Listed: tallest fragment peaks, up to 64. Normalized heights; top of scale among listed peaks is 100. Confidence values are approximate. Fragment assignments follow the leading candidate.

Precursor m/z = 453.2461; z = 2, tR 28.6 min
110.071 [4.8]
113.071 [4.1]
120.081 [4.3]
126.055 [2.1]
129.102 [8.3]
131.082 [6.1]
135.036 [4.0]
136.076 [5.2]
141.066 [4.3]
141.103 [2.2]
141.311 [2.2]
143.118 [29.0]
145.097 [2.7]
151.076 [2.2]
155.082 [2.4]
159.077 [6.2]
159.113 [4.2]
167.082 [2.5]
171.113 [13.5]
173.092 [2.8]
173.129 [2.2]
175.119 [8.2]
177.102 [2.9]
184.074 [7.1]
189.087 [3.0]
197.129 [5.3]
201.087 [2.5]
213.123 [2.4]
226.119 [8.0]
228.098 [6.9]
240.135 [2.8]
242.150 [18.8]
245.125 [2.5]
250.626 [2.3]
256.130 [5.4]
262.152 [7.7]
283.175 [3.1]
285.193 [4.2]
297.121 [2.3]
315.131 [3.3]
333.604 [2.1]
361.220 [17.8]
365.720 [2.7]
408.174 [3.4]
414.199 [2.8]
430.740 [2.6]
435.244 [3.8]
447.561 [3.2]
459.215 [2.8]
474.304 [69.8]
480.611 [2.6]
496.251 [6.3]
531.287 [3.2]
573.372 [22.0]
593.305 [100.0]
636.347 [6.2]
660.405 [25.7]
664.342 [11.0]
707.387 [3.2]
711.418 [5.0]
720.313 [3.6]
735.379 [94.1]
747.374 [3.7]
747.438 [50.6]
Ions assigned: Y immonium = 136.076; a2 = 143.118; b2 = 171.113; y1 = 175.119; AAP internal = 240.135; b3 = 242.150; y2-NH3 = 245.125; y2 = 262.152; y4 = 496.251; y5 = 593.305; y6 = 664.342; y7 = 735.379
Shortlist:
#1 AVAAPAYSR [0.99]
Mods: none; Calculated mass: 904.4767 Da; Explained intensity: 45%; Cleavages seen: 6 of 8; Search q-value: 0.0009; Protein: Heat shock protein beta-1 (HSPB1, P04792); Species: Homo sapiens; Observed mass: 904.478 Da
Further peaks fit a co-eluting peptide: GTSSVIVSR, charge 2, m/z 453.26; its peaks: b2 = 159.077; y3 = 361.220; y4 = 474.304; y5 = 573.372; y6 = 660.405; y7 = 747.438

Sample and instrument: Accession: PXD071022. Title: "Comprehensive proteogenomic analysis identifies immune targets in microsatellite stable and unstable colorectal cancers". The sample was prepared from Homo sapiens. Sample conditions: material: primary tumor tissue (colon); clinical group: colorectal adenocarcinoma; extract: HLA class I peptides (W6/32 immunoprecipitation). Take into account that no protease digestion was applied to these peptides. What were the spectra measured on? Orbitrap Ascend.